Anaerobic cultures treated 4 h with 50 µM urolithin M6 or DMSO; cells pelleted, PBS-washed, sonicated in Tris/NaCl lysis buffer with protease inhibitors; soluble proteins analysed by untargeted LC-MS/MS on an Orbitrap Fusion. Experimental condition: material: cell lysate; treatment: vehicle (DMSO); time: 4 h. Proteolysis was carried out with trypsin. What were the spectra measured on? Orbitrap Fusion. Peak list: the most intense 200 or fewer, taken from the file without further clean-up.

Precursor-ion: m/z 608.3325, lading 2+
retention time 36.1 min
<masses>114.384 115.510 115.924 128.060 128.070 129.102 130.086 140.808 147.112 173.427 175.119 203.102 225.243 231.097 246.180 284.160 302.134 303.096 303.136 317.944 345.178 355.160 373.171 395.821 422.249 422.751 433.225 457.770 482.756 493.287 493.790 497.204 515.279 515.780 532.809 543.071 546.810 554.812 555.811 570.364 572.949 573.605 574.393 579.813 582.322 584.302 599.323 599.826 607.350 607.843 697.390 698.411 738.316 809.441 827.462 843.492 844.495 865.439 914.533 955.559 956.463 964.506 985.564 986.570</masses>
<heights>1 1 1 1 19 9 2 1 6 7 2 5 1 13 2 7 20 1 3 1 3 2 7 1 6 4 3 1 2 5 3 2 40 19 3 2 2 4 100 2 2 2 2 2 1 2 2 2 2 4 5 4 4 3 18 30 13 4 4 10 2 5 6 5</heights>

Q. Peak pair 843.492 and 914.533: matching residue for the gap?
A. A residue mass of 71.037, that of alanine (A), matches the observed gap of 71.041.

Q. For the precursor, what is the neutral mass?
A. It comes to 1214.650 Da, via (m/z − 1.00728) × 2.

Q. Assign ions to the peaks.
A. 147.112 (y_1+); 574.393 (y_5+); 843.492 (y_8+); 422.249 (y_8++); 914.533 (y_9+); 457.770 (y_9++); 985.564 (y_10+); 493.287 (y_10++); 231.097 (b_2+); 302.134 (b_3+); 373.171 (b_4+); 956.463 (b_10+); 129.102 (y_1-H2O+); 130.086 (y_1-NH3+); 355.160 (b_4-H2O+); 203.102 (a_2+); 345.178 (a_4+); 599.323 (precursor-H2O++); 584.302 (int PGDKSV); 303.136 (b_3+ 13C); 422.751 (y_8++ 13C); 493.790 (y_10++ 13C); 599.826 (precursor-H2O++ 13C); 844.495 (y_8+ 13C); 986.570 (y_10+ 13C)

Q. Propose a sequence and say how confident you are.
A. TEAAPGDKSVIK (confidence 99%)

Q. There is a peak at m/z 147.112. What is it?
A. The signal at m/z 147.112 corresponds to y_1+, namely the last residue (K), charge 1+.

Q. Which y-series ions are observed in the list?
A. y1, y5, y8, y9 and y10.